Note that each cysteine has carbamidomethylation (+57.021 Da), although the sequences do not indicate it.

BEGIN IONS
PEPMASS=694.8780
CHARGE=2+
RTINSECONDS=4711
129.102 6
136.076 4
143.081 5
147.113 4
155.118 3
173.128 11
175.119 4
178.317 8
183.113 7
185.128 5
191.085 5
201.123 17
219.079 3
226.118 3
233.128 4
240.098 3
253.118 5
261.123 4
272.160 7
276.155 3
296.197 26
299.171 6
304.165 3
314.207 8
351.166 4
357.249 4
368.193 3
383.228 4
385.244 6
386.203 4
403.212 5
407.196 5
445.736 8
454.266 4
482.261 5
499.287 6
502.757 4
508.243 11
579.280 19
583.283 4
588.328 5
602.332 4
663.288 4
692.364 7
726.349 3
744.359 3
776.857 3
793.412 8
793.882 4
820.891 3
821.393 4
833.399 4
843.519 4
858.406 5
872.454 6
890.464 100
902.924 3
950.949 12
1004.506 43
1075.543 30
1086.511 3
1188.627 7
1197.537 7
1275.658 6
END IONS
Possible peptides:
1) LSLANPTIATMEK	75%
2) ISLANPTIATMEK	25%
Explained peaks for the leading candidate: 129.102 is y1-H2O, 147.113 is y1, 173.128 is a2, 183.113 is b2-H2O, 185.128 is int. LA, 201.123 is b2, 272.160 is int. SLA, 276.155 is y2, 296.197 is b3-H2O, 299.171 is int. LAN, 314.207 is b3, 357.249 is a4, 383.228 is int. PTIA, 385.244 is b4, 386.203 is int. SLAN, 407.196 is y3, 445.736 is y8 2+, 482.261 is b5-NH3, 499.287 is b5, 502.757 is y9 2+, 508.243 is y4, 579.280 is y5, 692.364 is y6, 793.412 is y7, 872.454 is y8-H2O, 890.464 is y8, 1004.506 is y9, 1075.543 is y10, 1188.627 is y11, 1275.658 is y12

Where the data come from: Conditions of this sample: organism: Homo sapiens; method: Orbitrap Fusion Lumos, trypsin digest, EThcD. The protease here was trypsin. Method used for fragmentation: HCD.